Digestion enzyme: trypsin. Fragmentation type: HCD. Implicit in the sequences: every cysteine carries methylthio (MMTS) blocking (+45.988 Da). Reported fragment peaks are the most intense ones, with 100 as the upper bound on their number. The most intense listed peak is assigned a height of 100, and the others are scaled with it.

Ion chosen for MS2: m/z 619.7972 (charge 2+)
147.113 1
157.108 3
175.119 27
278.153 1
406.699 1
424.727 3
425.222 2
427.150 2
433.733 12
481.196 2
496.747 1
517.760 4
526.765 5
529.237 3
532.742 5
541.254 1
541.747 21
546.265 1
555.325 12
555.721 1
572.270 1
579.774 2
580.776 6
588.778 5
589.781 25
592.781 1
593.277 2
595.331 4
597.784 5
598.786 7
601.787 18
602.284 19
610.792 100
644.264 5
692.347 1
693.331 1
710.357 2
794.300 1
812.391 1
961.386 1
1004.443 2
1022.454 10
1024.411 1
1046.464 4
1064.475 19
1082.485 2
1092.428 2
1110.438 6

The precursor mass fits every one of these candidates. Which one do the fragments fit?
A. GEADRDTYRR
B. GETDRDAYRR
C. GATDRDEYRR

The answer is A. Matched b and y ions stand at 9 for A, 4 for B and 3 for C.

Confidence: 0.99
Marked peaks: 157.108 = y1-H2O; 175.119 = y1; 424.727 = y6-H2O(2+); 425.222 = y6-NH3(2+); 433.733 = y6(2+); 517.760 = y8-H2O(2+); 526.765 = y8(2+); 529.237 = b5; 532.742 = b9(2+); 595.331 = y4; 610.792 = p-H2O(2+); 644.264 = b6; 692.347 = y5-H2O; 693.331 = y5-NH3; 710.357 = y5; 1046.464 = b9-H2O; 1064.475 = b9
Likely co-fragmented peptide: KSTQETHCMK, charge 2, m/z 619.77; its peaks: 147.113 = y1; 278.153 = y2; 427.150 = y3; 794.300 = y6; 812.391 = b7; 961.386 = b8; 1092.428 = b9; 1110.438 = y9